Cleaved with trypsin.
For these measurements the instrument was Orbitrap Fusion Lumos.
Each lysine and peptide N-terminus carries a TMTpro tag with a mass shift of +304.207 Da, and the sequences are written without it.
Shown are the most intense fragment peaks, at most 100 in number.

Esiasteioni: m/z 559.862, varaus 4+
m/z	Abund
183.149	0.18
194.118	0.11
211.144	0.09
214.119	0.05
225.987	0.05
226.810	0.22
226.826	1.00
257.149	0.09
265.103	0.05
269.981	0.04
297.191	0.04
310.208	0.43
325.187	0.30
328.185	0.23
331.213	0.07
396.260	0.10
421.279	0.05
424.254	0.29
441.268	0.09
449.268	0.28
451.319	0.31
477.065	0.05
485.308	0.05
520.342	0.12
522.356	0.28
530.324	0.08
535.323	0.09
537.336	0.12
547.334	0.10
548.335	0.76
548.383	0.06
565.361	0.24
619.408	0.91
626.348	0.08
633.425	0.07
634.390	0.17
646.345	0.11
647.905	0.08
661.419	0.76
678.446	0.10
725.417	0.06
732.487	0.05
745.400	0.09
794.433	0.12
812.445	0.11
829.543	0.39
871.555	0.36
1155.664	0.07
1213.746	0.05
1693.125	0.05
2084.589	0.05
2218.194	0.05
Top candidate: GSVIPLPLNIVPLPAK (prob. 70%); alternatively GSVIPLPLNVIPLPAK (prob. 20%)
Precursor neutral mass: 2235.419 Da
Identified fragments under the best match: 183.149 -> internal-IP-CO | 211.144 -> internal-IP | 310.208 -> y3(2+) | 325.187 -> internal-PLN | 421.279 -> internal-IPLP | 424.254 -> internal-NIVP | 449.268 -> b2 | 451.319 -> y1 | 520.342 -> a3 | 522.356 -> y2 | 530.324 -> b3-H2O | 535.323 -> internal-PLPLN | 537.336 -> internal-PLNIV | 548.335 -> b3 | 619.408 -> y3 | 633.425 -> a4 | 634.390 -> internal-PLNIVP | 661.419 -> b4 | 732.487 -> y4 | 829.543 -> y5 | 871.555 -> b6